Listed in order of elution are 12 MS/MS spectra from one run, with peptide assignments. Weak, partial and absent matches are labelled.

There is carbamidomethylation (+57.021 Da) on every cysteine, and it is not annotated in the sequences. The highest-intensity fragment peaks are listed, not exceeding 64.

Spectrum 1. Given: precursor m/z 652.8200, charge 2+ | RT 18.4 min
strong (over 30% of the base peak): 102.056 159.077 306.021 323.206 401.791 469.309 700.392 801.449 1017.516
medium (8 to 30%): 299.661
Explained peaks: 469.309 y4; 700.392 y7; 1017.516 y10; 323.206 PPK internal; 159.077 b2; 801.449 y8; 102.056 Imm-E
Candidates, best first:
1) ASEDTTSGSPPKK, 0.90
Error: -0.1 ppm | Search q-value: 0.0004 | Protein's organism: Homo sapiens | Measured neutral mass: 1303.625 Da

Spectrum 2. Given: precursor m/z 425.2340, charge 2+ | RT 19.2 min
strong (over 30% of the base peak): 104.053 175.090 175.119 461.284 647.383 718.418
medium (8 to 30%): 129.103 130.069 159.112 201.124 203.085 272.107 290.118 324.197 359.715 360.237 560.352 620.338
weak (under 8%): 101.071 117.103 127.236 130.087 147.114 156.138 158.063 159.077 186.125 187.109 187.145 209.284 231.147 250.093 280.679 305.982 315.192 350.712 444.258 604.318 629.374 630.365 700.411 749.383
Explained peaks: 647.383 y6; 175.090 a2; 718.418 y7; 461.284 y4; 104.053 Imm-M; 175.119 y1; 203.085 b2; 560.352 y5; 159.112 SV-CO internal; 360.237 y3; 324.197 y6(2+); 272.107 b3-H2O; 290.118 b3; 359.715 y7(2+); 201.124 VT internal; 315.192 y6-H2O(2+); 700.411 y7-H2O; 630.365 y6-NH3; 280.679 y5(2+); 187.109 SV internal; 629.374 y6-H2O; 159.077 AS internal; 444.258 y4-NH3; 186.125 GK internal; 231.147 y4(2+); 350.712 y7-H2O(2+)
Candidates, best first:
1) MASVTGKR, 0.99
Error: -0.4 ppm | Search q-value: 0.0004 | Protein's organism: Homo sapiens | Measured neutral mass: 848.453 Da

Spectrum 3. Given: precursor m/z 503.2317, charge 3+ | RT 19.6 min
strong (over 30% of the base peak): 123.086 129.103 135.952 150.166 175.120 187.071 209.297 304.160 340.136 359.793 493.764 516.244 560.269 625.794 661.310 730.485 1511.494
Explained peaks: 304.160 y2; 661.310 y11(2+); 625.794 y10(2+); 560.269 y9(2+); 187.071 b2; 175.120 y1; 516.244 y8-NH3(2+)
Candidates, best first:
1) ADAMAKDRSEEER, 0.90
Error: +0.0 ppm | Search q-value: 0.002 | Protein's organism: Homo sapiens | Measured neutral mass: 1506.673 Da

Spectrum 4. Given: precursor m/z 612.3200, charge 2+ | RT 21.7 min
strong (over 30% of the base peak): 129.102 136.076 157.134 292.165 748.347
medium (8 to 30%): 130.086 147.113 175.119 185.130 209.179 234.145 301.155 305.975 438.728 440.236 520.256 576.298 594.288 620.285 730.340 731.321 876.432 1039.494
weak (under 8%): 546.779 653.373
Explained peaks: 129.102 y1-H2O; 136.076 Imm-Y; 748.347 y6; 157.134 a2; 292.165 YK internal; 520.256 y8(2+); 185.130 b2; 876.432 y7; 234.145 y2; 731.321 y6-NH3; 730.340 y6-H2O; 620.285 y5; 1039.494 y8; 147.113 y1; 438.728 y7(2+); 130.086 y1-NH3; 546.779 y9-H2O(2+)
Candidates, best first:
1) LAYKQEEQSK, 0.99
Error: +5.0 ppm | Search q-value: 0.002 | Protein's organism: Homo sapiens | Measured neutral mass: 1222.625 Da

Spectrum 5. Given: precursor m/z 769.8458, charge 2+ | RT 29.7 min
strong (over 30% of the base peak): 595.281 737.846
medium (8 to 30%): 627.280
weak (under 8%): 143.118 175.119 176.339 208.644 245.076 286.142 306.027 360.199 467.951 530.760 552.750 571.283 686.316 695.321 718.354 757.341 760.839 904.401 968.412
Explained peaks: 737.846 precursor-CH4SO(2+); 595.281 y10-CH4SO(2+); 627.280 y10(2+); 757.341 y7-CH4SO; 143.118 a2; 571.283 b5; 968.412 y8; 718.354 b6; 286.142 b3; 360.199 y3; 175.119 y1; 760.839 precursor-H2O(2+)
Candidates, best first:
1) AVDERFPGCM(ox)QGR, 0.90
Error: +0.3 ppm | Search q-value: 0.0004 | Protein's organism: Homo sapiens | Measured neutral mass: 1537.677 Da

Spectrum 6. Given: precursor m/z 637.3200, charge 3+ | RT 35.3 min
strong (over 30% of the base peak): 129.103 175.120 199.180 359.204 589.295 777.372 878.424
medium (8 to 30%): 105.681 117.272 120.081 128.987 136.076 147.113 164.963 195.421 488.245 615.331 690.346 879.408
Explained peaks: 175.120 y1; 777.372 y7; 589.295 y5; 359.204 y3; 199.180 a2; 878.424 y8; 488.245 y4; 690.346 y6
Candidates, best first:
1) LLCGKETMVTSTTEPSR, 0.90
Error: +5.1 ppm | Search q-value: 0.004 | Protein's organism: Homo sapiens | Measured neutral mass: 1908.938 Da

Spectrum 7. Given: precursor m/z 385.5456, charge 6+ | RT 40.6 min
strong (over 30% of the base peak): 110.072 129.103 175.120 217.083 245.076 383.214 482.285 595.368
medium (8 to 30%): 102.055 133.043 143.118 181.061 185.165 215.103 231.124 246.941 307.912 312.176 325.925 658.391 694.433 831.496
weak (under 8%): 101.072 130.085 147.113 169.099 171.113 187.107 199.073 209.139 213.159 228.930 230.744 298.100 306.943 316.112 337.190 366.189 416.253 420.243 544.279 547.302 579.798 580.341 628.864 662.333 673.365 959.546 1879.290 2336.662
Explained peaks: 110.072 Imm-H; 595.368 y5; 482.285 y4; 175.120 y1; 383.214 y3; 245.076 DE internal; 217.083 DE-CO internal; 694.433 y6; 185.165 a2; 831.496 y7; 133.043 Imm-C(cam); 215.103 VD internal; 312.176 y2; 143.118 AV-CO internal; 102.055 Imm-E; 628.864 y11(2+); 187.107 VD-CO internal; 101.072 Imm-Q; 416.253 y7(2+); 580.341 y10(2+); 213.159 b2; 171.113 AV internal; 366.189 y3-NH3; 959.546 y8; 316.112 DEA internal
Candidates, best first:
1) IVDEAVKHCPTVQHVLVAHR, 0.99
Error: +1.3 ppm | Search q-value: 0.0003 | Protein's organism: Homo sapiens | Measured neutral mass: 2307.230 Da

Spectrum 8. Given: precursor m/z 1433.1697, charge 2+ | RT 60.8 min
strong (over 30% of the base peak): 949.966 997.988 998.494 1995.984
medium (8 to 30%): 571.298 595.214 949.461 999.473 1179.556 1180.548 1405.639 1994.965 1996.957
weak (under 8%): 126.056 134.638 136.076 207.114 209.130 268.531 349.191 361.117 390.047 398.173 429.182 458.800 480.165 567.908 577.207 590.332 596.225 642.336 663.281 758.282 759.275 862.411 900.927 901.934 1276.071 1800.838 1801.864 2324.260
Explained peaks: 998.494 y19(2+) iso1; 997.988 y19(2+); 1405.639 y13; 1179.556 y11; 949.461 y18(2+); 1994.965 y19; 571.298 y5; 595.214 b6; 590.332 PPPGLQ internal; 398.173 YAY internal; 136.076 Imm-Y; 1800.838 y17; 577.207 b6-H2O; 758.282 b7; 361.117 b4; 900.927 y17(2+); 642.336 y6; 862.411 y8
Candidates, best first:
1) GGMDYAYIPPPGLQPEPGYGYAPNQGR, 0.90
Error: +0.7 ppm | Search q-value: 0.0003 | Protein's organism: Homo sapiens | Measured neutral mass: 2864.325 Da

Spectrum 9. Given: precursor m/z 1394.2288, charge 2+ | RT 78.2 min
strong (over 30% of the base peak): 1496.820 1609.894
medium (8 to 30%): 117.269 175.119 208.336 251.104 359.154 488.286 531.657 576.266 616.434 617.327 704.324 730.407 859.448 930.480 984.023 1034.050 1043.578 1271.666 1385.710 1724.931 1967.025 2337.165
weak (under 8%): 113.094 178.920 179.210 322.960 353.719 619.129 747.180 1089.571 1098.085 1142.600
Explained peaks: 1496.820 y13; 1609.894 y14; 1271.666 y11; 930.480 y8; 1385.710 precursor-NH3(2+); 1043.578 y9; 730.407 y6; 488.286 y4; 251.104 b2; 859.448 y7; 1967.025 y17; 1724.931 y15; 175.119 y1; 984.023 y17(2+); 359.154 TEQ internal; 576.266 b5-H2O; 617.327 y5; 704.324 b6-H2O
Candidates, best first:
1) SYLTEQVNQDLPKEVLAELEALER, 0.99
Error: +3.3 ppm | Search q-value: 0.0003 | Protein's organism: Homo sapiens | Measured neutral mass: 2786.443 Da

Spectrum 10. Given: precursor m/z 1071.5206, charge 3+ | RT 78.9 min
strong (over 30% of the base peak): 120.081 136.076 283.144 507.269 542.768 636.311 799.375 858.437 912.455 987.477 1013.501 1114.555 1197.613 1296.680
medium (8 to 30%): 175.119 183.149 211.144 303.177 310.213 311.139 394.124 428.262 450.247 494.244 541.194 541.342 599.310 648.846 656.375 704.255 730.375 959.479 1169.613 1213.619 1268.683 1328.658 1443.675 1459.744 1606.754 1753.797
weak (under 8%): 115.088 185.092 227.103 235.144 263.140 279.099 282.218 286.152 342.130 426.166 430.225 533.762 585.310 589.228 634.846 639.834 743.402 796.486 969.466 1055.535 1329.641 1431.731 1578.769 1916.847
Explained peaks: 799.375 y6; 1114.555 y9; 1296.680 b12; 987.477 b9; 507.269 y4; 136.076 Imm-Y; 1197.613 b11; 1013.501 y8; 542.768 b10(2+); 636.311 y5; 912.455 y7; 283.144 YF-CO internal; 858.437 b8; 120.081 Imm-F; 1459.744 b13; 1606.754 y13; 1443.675 y12; 656.375 b6; 311.139 YF internal; 648.846 b12(2+); 599.310 b11(2+); 175.119 y1; 1268.683 a12; 394.124 YDD internal; 211.144 PL internal; 1328.658 y11; 1213.619 y10; 541.194 FYDD internal; 183.149 PL-CO internal; 541.342 b5; 450.247 y3; 303.177 y2; 310.213 PLV internal; 1169.613 a11; 730.375 b13(2+); 494.244 b9(2+); 959.479 a9; 428.262 b4; 1753.797 y14; 426.166 FYD internal; 639.834 b12-H2O(2+); 589.228 YFYD internal; 263.140 VY internal; 227.103 EP internal; 279.099 YD internal; 286.152 y2-NH3; 533.762 b10-H2O(2+); 969.466 b9-H2O; 235.144 VY-CO internal; 342.130 DEP internal; 743.402 b7
Candidates, best first:
1) RSALLDSDEPLVYFYDDVTTLYEGFQR, 0.99
Error: +1.6 ppm | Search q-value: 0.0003 | Protein's organism: Homo sapiens | Measured neutral mass: 3211.540 Da

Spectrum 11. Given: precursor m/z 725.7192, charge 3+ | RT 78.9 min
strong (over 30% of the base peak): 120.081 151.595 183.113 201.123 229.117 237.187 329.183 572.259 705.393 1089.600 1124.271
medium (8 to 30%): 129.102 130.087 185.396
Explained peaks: 229.117 b2; 705.393 y6; 572.259 b5; 201.123 a2; 329.183 KAE internal; 1089.600 y10; 130.087 y1-NH3; 129.102 y1-H2O
Candidates, best first:
1) IDVEDILCKAEAISLQMVK, 0.60
Measured neutral mass: 2174.136 Da

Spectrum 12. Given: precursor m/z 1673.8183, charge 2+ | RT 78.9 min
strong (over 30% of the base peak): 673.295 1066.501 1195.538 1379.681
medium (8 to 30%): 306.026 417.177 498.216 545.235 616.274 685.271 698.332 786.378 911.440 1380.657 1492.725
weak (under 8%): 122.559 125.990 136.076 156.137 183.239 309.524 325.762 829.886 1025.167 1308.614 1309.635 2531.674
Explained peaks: 1066.501 y9; 1195.538 y10; 1379.681 y12; 673.295 b7; 616.274 b6; 1492.725 y13; 498.216 y3; 545.235 b5; 786.378 b8; 417.177 b4; 698.332 y5; 1308.614 y11; 136.076 Imm-Y
Candidates, best first:
1) (pyro)-QAAYQAGLASPENSEQLIIALEPEAASIYCR, 0.90
Error: +1.0 ppm | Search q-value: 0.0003 | Protein's organism: Homo sapiens | Measured neutral mass: 3345.622 Da

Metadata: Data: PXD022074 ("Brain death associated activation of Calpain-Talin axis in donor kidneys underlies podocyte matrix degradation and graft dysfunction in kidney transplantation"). The sample was sourced from Homo sapiens. Conditions of this sample: run type: fraction series; material: kidney cortex biopsy, pooled; fraction: gel slice 10. Proteolysis was carried out with trypsin. The spectra were recorded on Q Exactive HF.